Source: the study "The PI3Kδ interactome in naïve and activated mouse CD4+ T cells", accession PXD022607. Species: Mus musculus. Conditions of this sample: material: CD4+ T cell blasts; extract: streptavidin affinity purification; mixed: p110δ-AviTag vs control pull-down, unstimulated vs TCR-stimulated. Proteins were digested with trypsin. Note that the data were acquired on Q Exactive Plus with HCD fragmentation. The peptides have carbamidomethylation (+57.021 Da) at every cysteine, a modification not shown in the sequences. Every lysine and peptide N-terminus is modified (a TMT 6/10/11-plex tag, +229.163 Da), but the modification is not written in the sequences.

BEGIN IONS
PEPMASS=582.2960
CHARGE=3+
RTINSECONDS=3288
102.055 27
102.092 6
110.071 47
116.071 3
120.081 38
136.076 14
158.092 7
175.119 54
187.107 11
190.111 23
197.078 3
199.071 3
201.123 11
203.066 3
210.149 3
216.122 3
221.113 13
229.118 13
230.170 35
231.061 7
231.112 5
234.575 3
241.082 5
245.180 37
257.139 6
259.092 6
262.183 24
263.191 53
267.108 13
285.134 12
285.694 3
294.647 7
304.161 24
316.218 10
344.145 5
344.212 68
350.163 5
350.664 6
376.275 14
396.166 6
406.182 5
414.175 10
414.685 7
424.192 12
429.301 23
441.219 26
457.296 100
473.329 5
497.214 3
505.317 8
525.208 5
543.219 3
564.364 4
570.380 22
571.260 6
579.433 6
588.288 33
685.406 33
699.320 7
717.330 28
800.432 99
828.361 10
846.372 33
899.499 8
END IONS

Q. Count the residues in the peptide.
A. 12 amino acid residues.

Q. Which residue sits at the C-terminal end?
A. R, arginine.

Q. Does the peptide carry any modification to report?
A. None.

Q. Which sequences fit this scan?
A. NLLDDVEEFHER
Confidence in the match: probable

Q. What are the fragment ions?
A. 175.119 = y1, 304.161 = y2, 441.219 = y3, 221.113 = y3²⁺, 588.288 = y4, 294.647 = y4²⁺, 717.330 = y5, 846.372 = y6, 344.212 = b1, 457.296 = b2, 570.380 = b3, 685.406 = b4, 800.432 = b5, 899.499 = b6, 158.092 = y1-NH3, 424.192 = y3-NH3, 571.260 = y4-NH3, 699.320 = y5-H2O, 350.163 = y5-H2O²⁺, 828.361 = y6-H2O, 414.685 = y6-H2O²⁺, 316.218 = a1, 429.301 = a2, 201.123 = int. LD-CO, 203.066 = int. DD-CO, 229.118 = int. LD, 231.061 = int. DD, 241.082 = int. EE-H2O, 257.139 = int. FH-CO, 259.092 = int. EE, 267.108 = int. HE, 285.134 = int. FH, 344.145 = int. LDD, 396.166 = int. EFH-H2O, 414.175 = int. EFH, 543.219 = int. EEFH, 102.055 = Imm-E, 110.071 = Imm-H, 120.081 = Imm-F, 230.170 = tag ion